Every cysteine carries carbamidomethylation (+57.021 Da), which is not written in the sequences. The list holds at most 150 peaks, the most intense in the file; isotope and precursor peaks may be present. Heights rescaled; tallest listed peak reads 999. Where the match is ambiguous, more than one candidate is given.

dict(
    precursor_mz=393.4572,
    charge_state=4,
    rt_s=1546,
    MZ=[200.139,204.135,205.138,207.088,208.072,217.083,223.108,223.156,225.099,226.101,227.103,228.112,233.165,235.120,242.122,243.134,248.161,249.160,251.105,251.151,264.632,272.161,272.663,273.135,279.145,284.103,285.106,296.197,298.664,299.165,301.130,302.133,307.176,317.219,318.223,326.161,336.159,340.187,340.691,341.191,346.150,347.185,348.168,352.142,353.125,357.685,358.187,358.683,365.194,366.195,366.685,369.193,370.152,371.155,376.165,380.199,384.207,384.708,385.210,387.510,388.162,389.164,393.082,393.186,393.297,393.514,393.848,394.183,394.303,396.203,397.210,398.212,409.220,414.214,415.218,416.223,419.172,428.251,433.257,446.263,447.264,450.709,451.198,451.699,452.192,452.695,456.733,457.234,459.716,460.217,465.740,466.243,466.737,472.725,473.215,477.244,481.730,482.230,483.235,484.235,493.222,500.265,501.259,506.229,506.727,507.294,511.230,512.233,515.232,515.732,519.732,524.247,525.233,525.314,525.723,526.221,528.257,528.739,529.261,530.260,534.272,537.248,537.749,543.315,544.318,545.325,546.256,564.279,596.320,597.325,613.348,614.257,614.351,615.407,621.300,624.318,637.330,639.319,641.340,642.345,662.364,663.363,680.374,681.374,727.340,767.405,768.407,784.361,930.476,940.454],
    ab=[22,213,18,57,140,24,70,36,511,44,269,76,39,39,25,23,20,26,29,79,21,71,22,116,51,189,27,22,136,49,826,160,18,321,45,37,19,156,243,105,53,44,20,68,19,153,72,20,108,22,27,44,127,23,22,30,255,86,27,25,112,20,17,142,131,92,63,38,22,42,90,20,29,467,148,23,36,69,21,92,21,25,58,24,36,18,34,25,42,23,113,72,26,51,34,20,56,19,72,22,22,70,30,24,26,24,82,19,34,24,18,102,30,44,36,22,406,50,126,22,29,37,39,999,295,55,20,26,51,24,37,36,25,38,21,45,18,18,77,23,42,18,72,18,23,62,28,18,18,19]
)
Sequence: YHLNIYSHPELGK (99%)
Mods: none | Elemental formula: C73H107N19O20 | Backbone bonds with an ion: 10 of 12 | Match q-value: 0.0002 | Neutral mass: 1569.800 Da
Peak assignments:
543.315 → y5
301.130 → b2
225.099 → int. SH
414.214 → b3
528.257 → b4
317.219 → y3
544.318 → y5 isotope
227.103 → int. PE
384.207 → y7^2
340.691 → y6^2
204.135 → y2
302.133 → b2 isotope
340.187 → int. PEL
415.218 → b3 isotope
370.152 → int. YSH-18
529.261 → b4 isotope
273.135 → a2
465.740 → y8^2
388.162 → int. YSH
365.194 → int. HLN
341.191 → y6^2 isotope
446.263 → y4
397.210 → int. PELG
384.708 → y7^2 isotope
511.230 → b4-17
251.151 → int. HL
641.340 → b5
466.243 → y8^2 isotope
680.374 → y6
272.161 → y5^2
223.108 → int. YS-28
500.265 → a4
428.251 → y4-18
767.405 → y7
451.198 → int. SHPE
207.088 → int. SH-18
545.325 → y5 2nd isotope
624.318 → b5-17
318.223 → y3 isotope
226.101 → int. SH isotope
662.364 → y6-18
396.203 → b3-18
235.120 → int. HP
613.348 → a5
223.156 → int. HL-28
456.733 → y8-18^2
251.105 → int. YS
768.407 → y7 isotope
385.210 → y7^2 2nd isotope
614.351 → a5 isotope
457.234 → y8-18^2 isotope
371.155 → int. YSH-18 isotope
243.134 → int. EL
642.345 → b5 isotope
416.223 → b3 2nd isotope
366.195 → int. HLN isotope
530.260 → b4 2nd isotope
272.663 → y5^2 isotope
264.632 → b4^2
447.264 → y4 isotope
389.164 → int. YSH isotope
477.244 → int. HPEL
398.212 → int. PELG isotope
512.233 → b4-17 isotope
663.363 → y6-18 isotope
681.374 → y6 isotope
930.476 → y8
205.138 → y2 isotope

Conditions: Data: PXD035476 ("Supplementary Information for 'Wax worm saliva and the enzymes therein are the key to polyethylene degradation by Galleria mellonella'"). This sample is of Galleria mellonella origin. The study asks whether wax worm (Galleria mellonella larva) saliva and its enzymes oxidize and depolymerize polyethylene. Saliva proteins were profiled by shotgun proteomics, and fractions from size exclusion and ion exchange chromatography were analysed to narrow down candidate oxidases. Sample conditions: material: saliva; time: larva; medium: beeswax. The proteins underwent trypsin digestion. Instrument | Q Exactive HF.